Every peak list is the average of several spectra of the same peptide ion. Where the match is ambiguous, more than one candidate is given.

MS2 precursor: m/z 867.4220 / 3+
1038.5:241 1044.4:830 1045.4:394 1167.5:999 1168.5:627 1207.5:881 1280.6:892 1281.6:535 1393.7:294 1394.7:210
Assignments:
| m/z | ion |
|---|---|
| 1167.5 | b10 |
| 1280.6 | b11 |
| 1207.5 | y10 |
| 1044.4 | y9 |
| 1168.5 | b10 isotope |
| 1281.6 | b11 isotope |
| 1045.4 | y9 isotope |
| 1393.7 | b12 |
| 1038.5 | b9 |
| 1394.7 | b12 isotope |
Peptide: LTAFHPEIEELIYSDVENSEHK
Certainty: 60%

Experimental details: Taxon: Zea mays. Fragmentation | HCD. Fragment tolerance: 0.5 m/z.